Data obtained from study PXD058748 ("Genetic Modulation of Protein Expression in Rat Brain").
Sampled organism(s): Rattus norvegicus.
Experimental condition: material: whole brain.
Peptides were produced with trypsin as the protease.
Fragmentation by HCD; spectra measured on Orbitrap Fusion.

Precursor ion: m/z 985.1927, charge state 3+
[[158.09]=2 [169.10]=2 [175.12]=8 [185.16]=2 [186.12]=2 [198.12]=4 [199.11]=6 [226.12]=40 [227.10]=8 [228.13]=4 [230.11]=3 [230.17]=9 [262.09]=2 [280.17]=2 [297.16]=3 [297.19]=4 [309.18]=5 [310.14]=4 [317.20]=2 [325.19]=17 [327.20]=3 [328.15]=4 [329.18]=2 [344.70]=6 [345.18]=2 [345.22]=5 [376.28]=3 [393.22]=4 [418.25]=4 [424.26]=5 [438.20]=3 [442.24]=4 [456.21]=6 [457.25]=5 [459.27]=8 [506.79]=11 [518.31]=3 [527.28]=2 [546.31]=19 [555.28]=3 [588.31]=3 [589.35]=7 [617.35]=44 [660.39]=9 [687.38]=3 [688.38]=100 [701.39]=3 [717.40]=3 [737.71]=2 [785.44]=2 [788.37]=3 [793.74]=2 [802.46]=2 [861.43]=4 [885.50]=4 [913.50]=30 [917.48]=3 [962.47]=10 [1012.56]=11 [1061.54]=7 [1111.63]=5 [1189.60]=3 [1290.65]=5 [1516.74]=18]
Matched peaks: 158.09 = y1-NH3, 169.10 = int. AP, 175.12 = y1, 198.12 = int. PQ-CO, 199.11 = int. PE-CO, 226.12 = int. PQ, 227.10 = int. PE, 228.13 = int. QV, 230.11 = int. TQ, 230.17 = tag ion, 262.09 = int. TC(cam), 297.16 = int. APQ, 310.14 = int. PET-H2O, 317.20 = b1, 325.19 = int. PQV, 327.20 = int. QVV, 328.15 = int. PET, 329.18 = int. TQV, 345.22 = y3, 418.25 = b2, 424.26 = int. PQVV, 442.24 = y4-NH3, 456.21 = int. PETQ, 459.27 = y4, 518.31 = a3, 546.31 = b3, 555.28 = int. PETQV, 588.31 = y5, 589.35 = a4, 617.35 = b4, 660.39 = a5, 688.38 = b5, 701.39 = y6, 785.44 = b6, 861.43 = y7, 885.50 = a7, 913.50 = b7, 962.47 = y8, 1012.56 = b8, 1061.54 = y9, 1111.63 = b9, 1189.60 = y10, 1290.65 = y11, 1516.74 = y13
Peptide call: (tmt)-STQAAPQVVLNVPETQVTC(cam)LENGLR
Match confidence: 0.99
Also possible: none
Molecular formula: C123[13C]4H214N35[15N]O42S | Cleavages seen: 20 of 24 | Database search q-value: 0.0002 | Protein: Mitochondrial-processing peptidase subunit beta (Pmpcb, Q03346) | Position in protein: 44-68 | Species: Rattus norvegicus | Measured neutral mass: 2952.556 Da | Order not fixed by the main ion series: L10-V12, P13-E14, G23-L24